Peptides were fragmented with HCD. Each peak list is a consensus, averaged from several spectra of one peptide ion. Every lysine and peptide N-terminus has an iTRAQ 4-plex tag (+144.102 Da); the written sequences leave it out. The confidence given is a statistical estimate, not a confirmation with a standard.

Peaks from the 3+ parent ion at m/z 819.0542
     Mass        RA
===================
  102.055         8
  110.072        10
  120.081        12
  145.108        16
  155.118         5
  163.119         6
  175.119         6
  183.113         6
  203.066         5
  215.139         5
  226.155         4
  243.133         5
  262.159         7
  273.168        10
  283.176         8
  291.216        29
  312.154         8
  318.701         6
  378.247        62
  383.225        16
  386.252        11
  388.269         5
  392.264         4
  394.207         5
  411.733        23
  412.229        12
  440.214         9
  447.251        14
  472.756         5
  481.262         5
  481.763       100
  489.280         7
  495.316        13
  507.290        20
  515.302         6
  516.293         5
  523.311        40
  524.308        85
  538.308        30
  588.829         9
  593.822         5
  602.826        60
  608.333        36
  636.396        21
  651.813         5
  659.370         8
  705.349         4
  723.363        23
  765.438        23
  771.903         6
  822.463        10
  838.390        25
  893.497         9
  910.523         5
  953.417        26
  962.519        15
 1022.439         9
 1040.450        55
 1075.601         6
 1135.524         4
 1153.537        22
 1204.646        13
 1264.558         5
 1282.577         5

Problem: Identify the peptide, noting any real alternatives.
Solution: QLHIEGAS[+79.9663]LELSDDDTESK, probability 99%

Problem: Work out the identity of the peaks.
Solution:
  481.763 b8-H3PO4++
  378.247 y2+
  602.826 b10-H3PO4++
  1040.450 y8+
  523.311 b3+
  608.333 y4+
  538.308 b9-H3PO4++
  291.216 y1+
  953.417 y7+
  838.390 y6+
  765.438 b5+
  411.733 b6++
  723.363 y5+
  1153.537 y9+
  636.396 b4+
  507.290 y3+
  145.108 cleaved tag
  383.225 b5++
  962.519 b8-H3PO4+
  447.251 b7++
  1204.646 b10-H3PO4+
  495.316 a3+
  412.229 b6++ M+1
  386.252 b2+
  822.463 b6+
  110.072 immonium H
  273.168 b1+
  1022.439 y8-H2O+
  893.497 b7+
  102.055 immonium E
  659.370 b11-H3PO4++
  489.280 y3-H2O+
  262.159 b3++
  1075.601 b9-H3PO4+
  318.701 b4++
  651.813 b10++
  1282.577 y10+
  215.139 int. IE-CO
  203.066 int. SD
  243.133 int. IE
  1264.558 y10-H2O+
  1135.524 y9-H2O+
  705.349 y5-H2O+

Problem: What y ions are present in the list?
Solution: y1, y2, y3, y4, y5, y6, y7, y8, y9 and y10.

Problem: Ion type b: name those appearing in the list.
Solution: b1, b2, b3, b4, b5, b6, b7 and b10.

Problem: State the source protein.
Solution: Myosin-10 (Myh10, Q61879), residues 1945 to 1963.